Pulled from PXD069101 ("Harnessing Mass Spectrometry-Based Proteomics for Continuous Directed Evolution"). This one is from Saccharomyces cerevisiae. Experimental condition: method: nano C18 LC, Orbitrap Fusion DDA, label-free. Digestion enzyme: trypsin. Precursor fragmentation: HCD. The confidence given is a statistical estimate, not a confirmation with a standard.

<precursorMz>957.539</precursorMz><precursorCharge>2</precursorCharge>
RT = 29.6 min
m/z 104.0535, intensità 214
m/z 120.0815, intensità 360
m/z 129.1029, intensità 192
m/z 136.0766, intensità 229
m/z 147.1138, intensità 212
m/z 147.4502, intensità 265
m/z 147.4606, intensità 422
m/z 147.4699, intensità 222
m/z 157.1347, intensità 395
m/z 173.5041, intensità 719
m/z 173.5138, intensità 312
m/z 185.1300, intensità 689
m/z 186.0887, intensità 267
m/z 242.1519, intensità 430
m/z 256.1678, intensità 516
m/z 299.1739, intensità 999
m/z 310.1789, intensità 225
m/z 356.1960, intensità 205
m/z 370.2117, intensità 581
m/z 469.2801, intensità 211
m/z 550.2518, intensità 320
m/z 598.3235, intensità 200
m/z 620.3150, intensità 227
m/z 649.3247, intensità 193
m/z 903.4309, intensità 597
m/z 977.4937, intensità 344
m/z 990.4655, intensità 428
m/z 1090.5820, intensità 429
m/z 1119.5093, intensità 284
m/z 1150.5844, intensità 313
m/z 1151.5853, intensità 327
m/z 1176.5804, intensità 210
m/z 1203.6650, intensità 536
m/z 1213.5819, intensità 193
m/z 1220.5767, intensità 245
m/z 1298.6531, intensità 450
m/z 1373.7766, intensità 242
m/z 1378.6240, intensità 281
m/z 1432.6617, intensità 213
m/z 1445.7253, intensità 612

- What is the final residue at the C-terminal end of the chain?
  K, lysine.

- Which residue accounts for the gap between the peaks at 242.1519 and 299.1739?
  Observed 57.0220, residue mass 57.0215, matched to glycine (G).

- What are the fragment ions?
  y1 +K: 147.1138
y5: 550.2518
y6 +V: 649.3247
y9 +TNI: 977.4937
y10 +L: 1090.5820
y11 +I: 1203.6650
y13 +GI: 1373.7766
b2 +IQ: 242.1519
b3 +G: 299.1739
b6 +LEG: 598.3235
y1-H2O: 129.1029

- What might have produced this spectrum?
  1. IQGLEGIILTNIVSNSDK (high)

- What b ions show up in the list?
  b2, b3 and b6.